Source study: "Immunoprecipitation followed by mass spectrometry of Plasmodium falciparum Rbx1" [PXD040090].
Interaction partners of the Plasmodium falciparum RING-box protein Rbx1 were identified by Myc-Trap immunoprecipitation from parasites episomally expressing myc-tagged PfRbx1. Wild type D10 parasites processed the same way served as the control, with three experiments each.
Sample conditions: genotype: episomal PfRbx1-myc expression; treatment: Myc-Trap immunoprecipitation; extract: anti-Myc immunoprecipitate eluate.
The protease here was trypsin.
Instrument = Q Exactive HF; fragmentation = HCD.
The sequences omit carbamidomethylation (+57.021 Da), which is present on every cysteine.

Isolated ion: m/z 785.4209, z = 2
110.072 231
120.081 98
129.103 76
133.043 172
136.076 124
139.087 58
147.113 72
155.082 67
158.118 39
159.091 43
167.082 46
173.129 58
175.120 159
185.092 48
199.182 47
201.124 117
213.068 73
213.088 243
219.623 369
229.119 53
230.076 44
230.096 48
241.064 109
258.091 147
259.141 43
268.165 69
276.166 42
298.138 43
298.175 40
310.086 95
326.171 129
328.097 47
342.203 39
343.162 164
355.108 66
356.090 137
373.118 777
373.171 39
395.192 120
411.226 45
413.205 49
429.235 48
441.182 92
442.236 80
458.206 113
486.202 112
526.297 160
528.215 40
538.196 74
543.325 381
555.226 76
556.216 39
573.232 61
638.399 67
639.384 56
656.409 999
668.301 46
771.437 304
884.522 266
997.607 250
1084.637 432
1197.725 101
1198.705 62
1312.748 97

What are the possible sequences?
CPDLSLIDLPGITR (very strong, 99%)

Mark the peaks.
{"133.043": "a_1", "155.082": "int. PG", "173.129": "int. LS-CO", "175.120": "y_1", "185.092": "int. PD-CO", "201.124": "int. LS", "213.088": "int. PD", "229.119": "int. DL", "230.096": "a_2", "258.091": "b_2", "259.141": "y_2-NH3", "268.165": "int. LPG", "276.166": "y_2", "326.171": "int. PDL", "342.203": "int. LID", "355.108": "b_3-H2O", "373.118": "b_3", "413.205": "int. PDLS", "429.235": "int. DLSL", "458.206": "a_4", "486.202": "b_4", "526.297": "y_5-NH3", "543.325": "y_5", "555.226": "b_5-H2O", "573.232": "b_5", "638.399": "y_6-H2O", "639.384": "y_6-NH3", "656.409": "y_6", "771.437": "y_7", "884.522": "y_8", "997.607": "y_9", "1084.637": "y_10", "1197.725": "y_11", "1312.748": "y_12"}

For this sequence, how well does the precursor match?
The m/z calculates to 785.4189, so the error is +2.6 ppm.